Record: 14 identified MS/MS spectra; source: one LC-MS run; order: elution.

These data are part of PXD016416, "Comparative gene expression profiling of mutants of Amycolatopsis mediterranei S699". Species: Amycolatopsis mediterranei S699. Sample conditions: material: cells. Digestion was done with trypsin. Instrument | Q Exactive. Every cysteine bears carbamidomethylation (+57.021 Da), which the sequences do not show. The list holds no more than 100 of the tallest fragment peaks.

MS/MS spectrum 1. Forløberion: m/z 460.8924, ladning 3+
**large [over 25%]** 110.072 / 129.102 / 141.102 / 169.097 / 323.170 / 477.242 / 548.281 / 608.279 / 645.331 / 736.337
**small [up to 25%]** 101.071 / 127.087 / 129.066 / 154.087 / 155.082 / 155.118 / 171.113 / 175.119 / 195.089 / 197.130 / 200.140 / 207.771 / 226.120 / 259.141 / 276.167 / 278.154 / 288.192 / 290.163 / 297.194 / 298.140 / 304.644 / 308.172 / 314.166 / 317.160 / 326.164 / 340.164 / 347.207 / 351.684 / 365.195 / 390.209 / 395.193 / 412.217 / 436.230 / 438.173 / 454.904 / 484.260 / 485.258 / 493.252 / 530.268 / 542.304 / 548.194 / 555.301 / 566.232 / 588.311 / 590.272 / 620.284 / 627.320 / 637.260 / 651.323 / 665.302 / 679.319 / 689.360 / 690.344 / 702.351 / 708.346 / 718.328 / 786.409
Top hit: AVHGAGDAGPASNTR (prob. 99%)
Monoisotopic mass: 1379.6542 Da; From protein: Adenine DNA glycosylase (RAM_44655, A0A9R0UE30); Observed mass: 1379.655 Da
What each peak is: 175.119 (y1), 276.167 (y2), 390.209 (y3), 477.242 (y4), 548.281 (y5), 645.331 (y6), 323.170 (y6++), 702.351 (y7), 351.684 (y7++), 171.113 (b2), 308.172 (b3), 365.195 (b4), 436.230 (b5), 493.252 (b6), 608.279 (b7), 304.644 (b7++), 679.319 (b8), 340.164 (b8++), 736.337 (b9), 259.141 (y2-NH3), 530.268 (y5-H2O), 627.320 (y6-H2O), 314.166 (y6-H2O++), 290.163 (b3-H2O), 590.272 (b7-H2O), 718.328 (b9-H2O), 651.323 (a8), 708.346 (a9), 101.071 (GA-CO internal), 127.087 (GP-CO internal), 129.066 (GA internal), 141.102 (PA-CO internal), 155.082 (GP internal), 169.097 (PA internal), 195.089 (HG internal), 226.120 (AGP internal), 110.072 (immonium H)

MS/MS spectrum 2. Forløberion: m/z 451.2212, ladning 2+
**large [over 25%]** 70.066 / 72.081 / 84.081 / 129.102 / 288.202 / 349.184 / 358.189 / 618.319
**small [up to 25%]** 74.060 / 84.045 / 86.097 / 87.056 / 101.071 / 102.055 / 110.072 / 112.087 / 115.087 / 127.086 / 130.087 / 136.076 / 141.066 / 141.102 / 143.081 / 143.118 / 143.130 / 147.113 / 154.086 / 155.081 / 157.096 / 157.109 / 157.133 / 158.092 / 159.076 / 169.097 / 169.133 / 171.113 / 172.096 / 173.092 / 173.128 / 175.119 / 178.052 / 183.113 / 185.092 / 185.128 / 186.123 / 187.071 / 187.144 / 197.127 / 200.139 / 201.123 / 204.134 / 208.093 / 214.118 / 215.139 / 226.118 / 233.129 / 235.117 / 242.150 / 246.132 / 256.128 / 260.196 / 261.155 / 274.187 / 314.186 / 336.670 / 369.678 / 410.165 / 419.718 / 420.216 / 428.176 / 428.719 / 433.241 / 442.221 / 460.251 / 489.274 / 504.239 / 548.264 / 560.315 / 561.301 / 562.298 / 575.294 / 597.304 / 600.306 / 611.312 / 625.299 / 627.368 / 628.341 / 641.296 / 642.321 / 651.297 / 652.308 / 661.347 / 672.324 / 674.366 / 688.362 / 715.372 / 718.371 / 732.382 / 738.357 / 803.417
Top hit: ADPGTGDLR (prob. 99%)
Monoisotopic mass: 900.4301 Da; From protein: TetR family transcriptional regulator (RAM_45840, A0A9R0P785); Observed mass: 900.428 Da
What each peak is: 175.119 (y1), 288.202 (y2), 460.251 (y4), 561.301 (y5), 618.319 (y6), 715.372 (y7), 358.189 (y7++), 187.071 (b2), 157.109 (y1-H2O), 158.092 (y1-NH3), 600.306 (y6-H2O), 349.184 (y7-H2O++), 159.076 (a2), 256.128 (a3), 127.086 (PG-CO internal), 155.081 (PG internal), 428.176 (PGTGD internal), 70.066 (immonium P), 74.060 (immonium T), 86.097 (immonium L/I), 112.087 (immonium R-NH3)
Apparently also in the isolation window: VAALDATNK/2 at m/z 451.75, with 147.113 (y1), 171.113 (b2), 242.150 (b3), 261.155 (y2), 433.241 (y4), 548.264 (y5), 661.347 (y6), 732.382 (y7)

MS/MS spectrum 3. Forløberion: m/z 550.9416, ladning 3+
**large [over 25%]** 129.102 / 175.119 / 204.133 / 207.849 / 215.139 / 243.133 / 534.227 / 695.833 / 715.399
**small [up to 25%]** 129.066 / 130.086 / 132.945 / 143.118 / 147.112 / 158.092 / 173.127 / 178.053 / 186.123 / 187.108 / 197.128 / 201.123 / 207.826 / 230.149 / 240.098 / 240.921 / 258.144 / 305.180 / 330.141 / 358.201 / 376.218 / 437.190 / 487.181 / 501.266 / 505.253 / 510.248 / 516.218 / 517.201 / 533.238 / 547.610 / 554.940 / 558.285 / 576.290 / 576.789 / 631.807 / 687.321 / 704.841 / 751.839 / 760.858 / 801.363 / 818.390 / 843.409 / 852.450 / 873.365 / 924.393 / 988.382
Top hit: LEEQGNQHPIEATGK (prob. 99%)
Monoisotopic mass: 1649.8009 Da; From protein: Ketol-acid reductoisomerase (NADP(+)) (ilvC, A0A9R0NT84); Observed mass: 1649.803 Da
What each peak is: 147.112 (y1), 204.133 (y2), 305.180 (y3), 376.218 (y4), 715.399 (y7), 358.201 (y7++), 852.450 (y8), 576.290 (y11++), 704.841 (y13++), 243.133 (b2), 129.102 (y1-H2O), 130.086 (y1-NH3), 186.123 (y2-H2O), 187.108 (y2-NH3), 631.807 (y12-NH3++), 695.833 (y13-H2O++), 215.139 (a2), 437.190 (GNQH internal), 576.789 (y11++ 13C)

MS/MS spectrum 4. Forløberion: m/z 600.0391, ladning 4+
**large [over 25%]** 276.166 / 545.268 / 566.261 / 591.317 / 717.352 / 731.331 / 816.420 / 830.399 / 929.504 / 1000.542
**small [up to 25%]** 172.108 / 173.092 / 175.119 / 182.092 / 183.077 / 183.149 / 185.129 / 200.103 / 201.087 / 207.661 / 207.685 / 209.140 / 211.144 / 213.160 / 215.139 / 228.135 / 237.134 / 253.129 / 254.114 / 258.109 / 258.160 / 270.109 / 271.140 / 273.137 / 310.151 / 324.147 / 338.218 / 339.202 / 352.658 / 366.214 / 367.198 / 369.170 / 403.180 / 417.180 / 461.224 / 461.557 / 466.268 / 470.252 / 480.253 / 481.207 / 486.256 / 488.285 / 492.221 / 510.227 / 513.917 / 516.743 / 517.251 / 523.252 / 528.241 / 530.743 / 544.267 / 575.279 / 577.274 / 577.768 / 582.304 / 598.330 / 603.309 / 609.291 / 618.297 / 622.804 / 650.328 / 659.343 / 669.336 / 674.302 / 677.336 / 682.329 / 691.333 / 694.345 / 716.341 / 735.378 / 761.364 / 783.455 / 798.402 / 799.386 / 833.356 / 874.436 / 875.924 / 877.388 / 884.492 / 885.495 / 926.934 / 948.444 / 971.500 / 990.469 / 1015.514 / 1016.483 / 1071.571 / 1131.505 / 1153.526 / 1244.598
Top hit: HVESGHGEQVAIHWVGEPGDTR (prob. 99%)
Monoisotopic mass: 2396.1258 Da; From protein: Acetyl-coenzyme A synthetase (acsA, A0A9R0P7A7); Observed mass: 2396.127 Da
What each peak is: 175.119 (y1), 276.166 (y2), 545.268 (y5), 273.137 (y5++), 674.302 (y6), 731.331 (y7), 830.399 (y8), 1016.483 (y9), 1153.526 (y10), 577.274 (y10++), 669.336 (y12++), 875.924 (y16++), 237.134 (b2), 510.227 (b5), 324.147 (b6++), 352.658 (b7++), 833.356 (b8), 417.180 (b8++), 481.207 (b9++), 530.743 (b10++), 1131.505 (b11), 566.261 (b11++), 1244.598 (b12), 622.804 (b12++), 691.333 (b13++), 461.224 (b13+++), 523.252 (b14+++), 575.279 (b16+++), 926.934 (b17++), 618.297 (b17+++), 258.160 (y2-H2O), 528.241 (y5-NH3), 492.221 (b5-H2O), 682.329 (b13-H2O++), 209.140 (a2), 185.129 (AI internal), 228.135 (QV internal), 258.109 (EQ internal), 270.109 (PGD internal), 461.557 (b13+++ 13C)
Apparently also in the isolation window: QAAIVNDLAER/2 at m/z 600.32, with 200.103 (b2), 271.140 (b3), 488.285 (y4), 603.309 (y5), 717.352 (y6), 816.420 (y7), 929.504 (y8), 1000.542 (y9), 1071.571 (y10)

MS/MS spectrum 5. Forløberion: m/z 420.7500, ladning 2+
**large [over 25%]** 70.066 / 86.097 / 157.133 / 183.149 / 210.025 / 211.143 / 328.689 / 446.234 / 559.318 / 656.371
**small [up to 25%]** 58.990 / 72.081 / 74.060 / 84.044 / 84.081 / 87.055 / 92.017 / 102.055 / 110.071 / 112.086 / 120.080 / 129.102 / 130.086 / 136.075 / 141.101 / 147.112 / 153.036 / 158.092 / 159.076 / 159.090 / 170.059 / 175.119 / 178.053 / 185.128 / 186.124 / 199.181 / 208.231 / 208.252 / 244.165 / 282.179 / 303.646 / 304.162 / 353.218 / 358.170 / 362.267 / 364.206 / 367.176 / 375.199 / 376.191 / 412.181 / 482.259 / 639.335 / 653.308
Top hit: LAPLAAER (prob. 99%)
Monoisotopic mass: 839.4865 Da; From protein: Aminotransferase (RAM_01055, A0A9R0NQF5); Observed mass: 839.485 Da
What each peak is: 175.119 (y1), 304.162 (y2), 375.199 (y3), 446.234 (y4), 559.318 (y5), 656.371 (y6), 328.689 (y6++), 364.206 (y7++), 185.128 (b2), 282.179 (b3), 158.092 (y1-NH3), 358.170 (y3-NH3), 157.133 (a2), 183.149 (PL-CO internal), 211.143 (PL internal), 353.218 (APLA internal), 482.259 (PLAAE internal), 70.066 (immonium P), 84.044 (immonium E-H2O), 86.097 (immonium L/I), 102.055 (immonium E), 112.086 (immonium R-NH3)

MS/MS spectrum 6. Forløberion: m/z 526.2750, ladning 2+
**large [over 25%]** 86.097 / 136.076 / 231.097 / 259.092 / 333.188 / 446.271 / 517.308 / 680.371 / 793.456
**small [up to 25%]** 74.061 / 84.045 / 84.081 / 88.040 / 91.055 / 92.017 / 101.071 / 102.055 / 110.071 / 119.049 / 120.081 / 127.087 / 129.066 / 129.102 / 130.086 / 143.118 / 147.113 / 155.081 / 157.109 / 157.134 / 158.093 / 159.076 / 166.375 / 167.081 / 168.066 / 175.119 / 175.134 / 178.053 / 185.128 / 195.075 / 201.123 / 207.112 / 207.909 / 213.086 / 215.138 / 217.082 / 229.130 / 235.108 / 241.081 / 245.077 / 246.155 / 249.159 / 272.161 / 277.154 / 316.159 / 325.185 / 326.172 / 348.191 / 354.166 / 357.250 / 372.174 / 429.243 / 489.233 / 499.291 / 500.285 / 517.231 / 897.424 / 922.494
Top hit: EELYALSAR (prob. 99%)
Monoisotopic mass: 1050.5346 Da; From protein: Bifunctional aldehyde dehydrogenase/enoyl-CoA hydratase (RAM_07940, A0A9R0U6Z7); Observed mass: 1050.535 Da
What each peak is: 175.119 (y1), 246.155 (y2), 333.188 (y3), 446.271 (y4), 517.308 (y5), 680.371 (y6), 793.456 (y7), 922.494 (y8), 259.092 (b2), 372.174 (b3), 157.109 (y1-H2O), 158.093 (y1-NH3), 229.130 (y2-NH3), 316.159 (y3-NH3), 429.243 (y4-NH3), 500.285 (y5-NH3), 241.081 (b2-H2O), 354.166 (b3-H2O), 517.231 (b4-H2O), 102.055 (a1), 231.097 (a2), 157.134 (AL-CO internal), 159.076 (SA internal), 185.128 (AL internal), 201.123 (LS internal), 207.112 (YA-CO internal), 235.108 (YA internal), 249.159 (LY-CO internal), 272.161 (ALS internal), 277.154 (LY internal), 348.191 (LYA internal), 84.045 (immonium E-H2O), 86.097 (immonium L/I), 136.076 (immonium Y)

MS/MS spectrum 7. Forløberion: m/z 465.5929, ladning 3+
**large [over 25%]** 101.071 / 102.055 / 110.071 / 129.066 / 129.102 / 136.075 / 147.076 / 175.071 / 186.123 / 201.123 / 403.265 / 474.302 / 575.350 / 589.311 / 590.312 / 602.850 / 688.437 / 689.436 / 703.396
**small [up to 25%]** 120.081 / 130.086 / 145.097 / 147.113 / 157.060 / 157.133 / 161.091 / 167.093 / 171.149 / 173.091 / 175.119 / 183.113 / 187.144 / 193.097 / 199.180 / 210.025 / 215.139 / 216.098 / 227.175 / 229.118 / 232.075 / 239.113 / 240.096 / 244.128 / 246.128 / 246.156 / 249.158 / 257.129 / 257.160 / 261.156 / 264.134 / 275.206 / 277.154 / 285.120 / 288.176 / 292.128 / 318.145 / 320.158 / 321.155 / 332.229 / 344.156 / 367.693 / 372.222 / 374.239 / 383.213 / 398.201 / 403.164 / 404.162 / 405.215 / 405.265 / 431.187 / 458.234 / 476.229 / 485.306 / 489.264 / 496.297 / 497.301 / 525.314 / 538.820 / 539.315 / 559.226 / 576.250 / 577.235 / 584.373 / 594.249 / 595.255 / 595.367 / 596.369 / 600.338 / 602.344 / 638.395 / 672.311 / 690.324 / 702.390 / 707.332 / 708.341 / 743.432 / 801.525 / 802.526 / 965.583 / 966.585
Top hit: SSQQYLITAAGKK (prob. 99%)
Monoisotopic mass: 1393.7565 Da; From protein: PadR family transcriptional regulator (RAM_06340, A0A9R0NSF9); Observed mass: 1393.757 Da
What each peak is: 147.113 (y1), 275.206 (y2), 332.229 (y3), 403.265 (y4), 474.302 (y5), 575.350 (y6), 288.176 (y6++), 688.437 (y7), 801.525 (y8), 175.071 (b2), 431.187 (b4), 594.249 (b5), 707.332 (b6), 129.102 (y1-H2O), 130.086 (y1-NH3), 602.344 (y11-NH3++), 157.060 (b2-H2O), 285.120 (b3-H2O), 147.076 (a2), 244.128 (TAA internal), 257.160 (AGK internal), 344.156 (SQQ internal), 405.215 (QYL internal), 101.071 (immonium Q), 136.075 (immonium Y)
Apparently also in the isolation window: EVLTDLNK/2 at m/z 466.26, with 229.118 (b2), 261.156 (y2), 374.239 (y3), 489.264 (y4), 590.312 (y5), 703.396 (y6)

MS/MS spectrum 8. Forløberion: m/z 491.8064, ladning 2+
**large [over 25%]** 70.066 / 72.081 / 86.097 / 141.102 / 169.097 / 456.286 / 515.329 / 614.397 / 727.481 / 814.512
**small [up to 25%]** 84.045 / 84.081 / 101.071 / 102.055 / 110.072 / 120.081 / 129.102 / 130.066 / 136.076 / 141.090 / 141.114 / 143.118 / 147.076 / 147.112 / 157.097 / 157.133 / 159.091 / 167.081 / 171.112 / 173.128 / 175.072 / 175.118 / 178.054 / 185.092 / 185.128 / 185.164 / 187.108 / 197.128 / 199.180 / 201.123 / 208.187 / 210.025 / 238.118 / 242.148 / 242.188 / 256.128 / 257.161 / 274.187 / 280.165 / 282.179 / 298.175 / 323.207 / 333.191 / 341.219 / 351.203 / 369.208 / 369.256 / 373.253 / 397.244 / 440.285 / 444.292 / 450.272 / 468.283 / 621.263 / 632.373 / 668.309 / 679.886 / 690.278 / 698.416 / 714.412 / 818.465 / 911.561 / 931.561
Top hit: APSLVAAVVR (prob. 99%)
Monoisotopic mass: 981.5971 Da; From protein: Beta-lactamase class C (RAM_43420, A0A9R0P6Q0); Observed mass: 981.598 Da
What each peak is: 175.118 (y1), 274.187 (y2), 373.253 (y3), 444.292 (y4), 515.329 (y5), 614.397 (y6), 727.481 (y7), 814.512 (y8), 911.561 (y9), 456.286 (y9++), 169.097 (b2), 256.128 (b3), 369.208 (b4), 468.283 (b5), 257.161 (y2-NH3), 238.118 (b3-H2O), 351.203 (b4-H2O), 450.272 (b5-H2O), 141.102 (a2), 341.219 (a4), 440.285 (a5), 143.118 (VA-CO internal), 157.097 (PS-CO internal), 167.081 (PS-H2O internal), 171.112 (VA internal), 173.128 (SL-CO internal), 185.092 (PS internal), 201.123 (SL internal), 242.148 (VAA internal), 280.165 (PSL-H2O internal), 298.175 (PSL internal), 397.244 (PSLV internal), 70.066 (immonium P), 72.081 (immonium V), 86.097 (immonium L/I)

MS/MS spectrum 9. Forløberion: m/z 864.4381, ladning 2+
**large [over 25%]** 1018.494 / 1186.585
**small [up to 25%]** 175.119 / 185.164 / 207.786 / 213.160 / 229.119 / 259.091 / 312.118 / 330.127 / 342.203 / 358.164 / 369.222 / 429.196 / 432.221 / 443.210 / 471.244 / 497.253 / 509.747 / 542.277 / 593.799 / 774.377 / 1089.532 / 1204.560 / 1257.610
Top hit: LVEEAPAPFLNDEQR (prob. 99%)
Monoisotopic mass: 1726.8526 Da; From protein: Biotin-dependent acyl-coenzyme A carboxylase alpha3 subunit (RAM_04760, A0A9R0U6B7); Observed mass: 1726.862 Da
What each peak is: 175.119 (y1), 432.221 (y3), 774.377 (y6), 1018.494 (y8), 509.747 (y8++), 1089.532 (y9), 1186.585 (y10), 593.799 (y10++), 213.160 (b2), 342.203 (b3), 471.244 (b4), 542.277 (b5), 185.164 (a2), 229.119 (VE internal), 259.091 (EE internal), 312.118 (EEA-H2O internal), 330.127 (EEA internal), 429.196 (VEEA internal)

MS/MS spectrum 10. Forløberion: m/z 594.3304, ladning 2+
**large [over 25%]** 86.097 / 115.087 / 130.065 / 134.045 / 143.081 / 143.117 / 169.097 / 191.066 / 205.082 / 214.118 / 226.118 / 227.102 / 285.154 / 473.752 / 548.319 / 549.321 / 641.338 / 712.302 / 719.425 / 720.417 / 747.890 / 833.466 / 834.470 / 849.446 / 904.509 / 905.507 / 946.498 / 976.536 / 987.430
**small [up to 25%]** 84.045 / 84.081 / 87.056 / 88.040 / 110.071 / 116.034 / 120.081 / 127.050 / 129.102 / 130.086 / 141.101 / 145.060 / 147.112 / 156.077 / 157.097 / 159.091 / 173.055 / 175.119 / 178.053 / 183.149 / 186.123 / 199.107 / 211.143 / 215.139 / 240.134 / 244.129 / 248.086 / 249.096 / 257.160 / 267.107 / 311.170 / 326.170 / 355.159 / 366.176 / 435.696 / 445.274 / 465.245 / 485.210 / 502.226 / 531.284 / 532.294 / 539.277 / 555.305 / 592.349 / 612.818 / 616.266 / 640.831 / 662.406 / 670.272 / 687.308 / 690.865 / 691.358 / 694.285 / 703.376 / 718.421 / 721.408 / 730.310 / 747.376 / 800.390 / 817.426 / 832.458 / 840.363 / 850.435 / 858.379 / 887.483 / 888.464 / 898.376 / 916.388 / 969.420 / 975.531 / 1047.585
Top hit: AAAAANGLPLYR (prob. 99%)
Monoisotopic mass: 1186.6459 Da; From protein: Enolase (eno, A0A9R0P5Q3); Observed mass: 1186.646 Da
What each peak is: 175.119 (y1), 548.319 (y4), 718.421 (y6), 832.458 (y7), 143.081 (b2), 214.118 (b3), 285.154 (b4), 531.284 (y4-NH3), 115.087 (a2), 186.123 (a3), 257.160 (a4), 86.097 (immonium L/I), 87.056 (immonium N)
Apparently also in the isolation window: GSVPEQFNALK/2 at m/z 595.31, with 145.060 (b2), 147.112 (y1), 244.129 (b3), 445.274 (y4), 849.446 (y7), 946.498 (y8)

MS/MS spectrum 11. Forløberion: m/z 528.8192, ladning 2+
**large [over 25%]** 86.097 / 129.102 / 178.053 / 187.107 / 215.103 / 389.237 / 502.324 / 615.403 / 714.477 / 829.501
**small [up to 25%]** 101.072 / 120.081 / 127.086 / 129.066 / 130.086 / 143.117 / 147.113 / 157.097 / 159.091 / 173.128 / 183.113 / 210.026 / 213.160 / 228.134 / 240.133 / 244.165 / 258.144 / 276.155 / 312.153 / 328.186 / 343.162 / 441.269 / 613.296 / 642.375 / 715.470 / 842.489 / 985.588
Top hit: AGVDVLLLEK (prob. 99%)
Monoisotopic mass: 1055.6227 Da; From protein: Electron transfer oxidoreductase (RAM_02660, A0A9R0U5Y2); Observed mass: 1055.624 Da
What each peak is: 147.113 (y1), 276.155 (y2), 389.237 (y3), 502.324 (y4), 615.403 (y5), 714.477 (y6), 829.501 (y7), 985.588 (y9), 129.066 (b2), 228.134 (b3), 343.162 (b4), 129.102 (y1-H2O), 130.086 (y1-NH3), 258.144 (y2-H2O), 101.072 (a2), 157.097 (GV internal), 187.107 (VD-CO internal), 213.160 (VL internal), 215.103 (VD internal), 328.186 (DVL internal), 441.269 (DVLL internal), 86.097 (immonium L/I)

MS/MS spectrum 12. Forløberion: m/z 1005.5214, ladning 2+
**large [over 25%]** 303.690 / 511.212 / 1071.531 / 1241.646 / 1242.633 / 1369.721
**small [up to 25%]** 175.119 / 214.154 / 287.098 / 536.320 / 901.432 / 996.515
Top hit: QIGNDLQGLGLSYDLFTR (prob. 90%)
Monoisotopic mass: 2009.0218 Da; From protein: Methionine--tRNA ligase (metG, A0A9R0P668); Observed mass: 2009.028 Da
What each peak is: 175.119 (y1), 536.320 (y4), 901.432 (y7), 1071.531 (y9), 1241.646 (y11), 1369.721 (y12), 996.515 (b10), 511.212 (b5-NH3), 214.154 (a2), 287.098 (GND internal)

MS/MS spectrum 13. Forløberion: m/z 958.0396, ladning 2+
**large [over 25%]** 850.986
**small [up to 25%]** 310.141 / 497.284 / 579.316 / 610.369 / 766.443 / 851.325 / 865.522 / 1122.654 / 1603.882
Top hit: DVPPDGLVSAVVGVLPAGPR (prob. 90%)
Monoisotopic mass: 1914.0575 Da; From protein: ESX secretion-associated protein EspG (RAM_44890, A0A9R0UE16); Observed mass: 1914.065 Da
What each peak is: 497.284 (y5), 610.369 (y6), 766.443 (y8), 865.522 (y9), 1122.654 (y12), 850.986 (y18++), 310.141 (PPD internal), 579.316 (PPDGLV internal)

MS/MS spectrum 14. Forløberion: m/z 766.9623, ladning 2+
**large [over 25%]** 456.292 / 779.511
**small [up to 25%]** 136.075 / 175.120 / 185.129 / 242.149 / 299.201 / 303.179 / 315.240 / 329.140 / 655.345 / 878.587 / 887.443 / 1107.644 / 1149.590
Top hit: LALQNDVPIIPIAR (prob. 90%)
Monoisotopic mass: 1531.9086 Da; From protein: 1-acyl-sn-glycerol-3-phosphate acyltransferase (RAM_08785, A0A9R0NTA6); Observed mass: 1531.910 Da
What each peak is: 175.120 (y1), 456.292 (y4), 779.511 (y7), 878.587 (y8), 1107.644 (y10), 185.129 (b2), 655.345 (b6), 242.149 (LQ internal)